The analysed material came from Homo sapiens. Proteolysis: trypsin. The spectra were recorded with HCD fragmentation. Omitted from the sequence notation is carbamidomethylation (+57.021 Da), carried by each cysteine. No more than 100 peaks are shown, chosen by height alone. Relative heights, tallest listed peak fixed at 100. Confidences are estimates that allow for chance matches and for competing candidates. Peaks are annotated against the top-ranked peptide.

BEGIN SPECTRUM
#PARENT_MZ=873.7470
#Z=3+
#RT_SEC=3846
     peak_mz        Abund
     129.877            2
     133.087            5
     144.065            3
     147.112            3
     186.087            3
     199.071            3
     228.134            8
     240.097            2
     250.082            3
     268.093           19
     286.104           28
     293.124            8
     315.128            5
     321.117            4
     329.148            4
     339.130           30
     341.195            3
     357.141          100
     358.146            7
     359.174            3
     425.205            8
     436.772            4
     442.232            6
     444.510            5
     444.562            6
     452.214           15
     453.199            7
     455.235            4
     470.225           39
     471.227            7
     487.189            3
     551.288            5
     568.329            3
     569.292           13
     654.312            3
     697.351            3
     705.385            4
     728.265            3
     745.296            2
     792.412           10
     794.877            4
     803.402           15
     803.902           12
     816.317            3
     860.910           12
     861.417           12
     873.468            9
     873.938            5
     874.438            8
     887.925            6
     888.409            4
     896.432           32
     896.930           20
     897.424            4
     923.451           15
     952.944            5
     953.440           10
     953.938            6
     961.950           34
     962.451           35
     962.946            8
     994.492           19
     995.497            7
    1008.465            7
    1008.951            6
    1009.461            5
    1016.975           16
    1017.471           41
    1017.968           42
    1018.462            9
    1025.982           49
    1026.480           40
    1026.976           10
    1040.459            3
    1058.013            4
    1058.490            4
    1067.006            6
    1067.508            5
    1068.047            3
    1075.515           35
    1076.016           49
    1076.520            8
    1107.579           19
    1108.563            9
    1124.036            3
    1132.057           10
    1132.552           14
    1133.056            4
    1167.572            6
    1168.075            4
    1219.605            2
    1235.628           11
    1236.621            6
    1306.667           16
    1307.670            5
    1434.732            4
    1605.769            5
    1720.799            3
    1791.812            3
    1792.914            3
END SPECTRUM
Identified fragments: 147.11 = y1, 341.20 = y3, 455.24 = y4, 568.33 = y5, 705.39 = y6, 792.41 = y7, 923.45 = y8, 994.49 = y9, 1107.58 = y10, 1235.63 = y11, 1306.67 = y12, 1434.73 = y13, 1605.77 = y15, 803.40 = y15²⁺, 1720.80 = y16, 860.91 = y16²⁺, 896.43 = y17²⁺, 961.95 = y18²⁺, 1025.98 = y19²⁺, 1075.52 = y20²⁺, 1132.06 = y21²⁺, 1167.57 = y22²⁺, 286.10 = b2, 357.14 = b3, 470.23 = b4, 569.29 = b5, 697.35 = b6, 794.88 = y15-NH3²⁺, 887.93 = y17-NH3²⁺, 952.94 = y18-H2O²⁺, 953.44 = y18-NH3²⁺, 1016.98 = y19-H2O²⁺, 1067.01 = y20-NH3²⁺, 268.09 = b2-H2O, 339.13 = b3-H2O, 452.21 = b4-H2O, 453.20 = b4-NH3, 551.29 = b5-H2O, 1017.47 = b19-H2O²⁺, 144.07 = a1, 329.15 = a3, 442.23 = a4, 186.09 = internal NA, 228.13 = internal VQ, 359.17 = internal VQM, 358.15 = b3 M+1, 471.23 = b4 M+1, 803.90 = y15²⁺ M+1, 861.42 = y16²⁺ M+1, 896.93 = y17²⁺ M+1, 897.42 = y17²⁺ M+2, 953.94 = y18-NH3²⁺ M+1, 962.45 = y18²⁺ M+1, 962.95 = y18²⁺ M+2, 995.50 = y9 M+1, 1017.97 = b19-H2O²⁺ M+1, 1018.46 = b19-H2O²⁺ M+2, 1026.48 = y19²⁺ M+1, 1026.98 = y19²⁺ M+2, 1067.51 = y20-NH3²⁺ M+1, 1076.02 = y20²⁺ M+1, 1076.52 = y20²⁺ M+2, 1132.55 = y21²⁺ M+1, 1133.06 = y21²⁺ M+2, 1168.08 = y22²⁺ M+1, 1307.67 = y12 M+1
Plausible peptides:
1) (ac)-ENALVQMADGNQAQLAMSHLNGHK (confidence 0.99)
Modifications: acetylation on the N-terminus; Molecular formula: C108H175N35O37S2; Mass error: -5.3 ppm; Explained intensity: 87%; Bond coverage: 20 of 23; Neutral mass: 2618.219 Da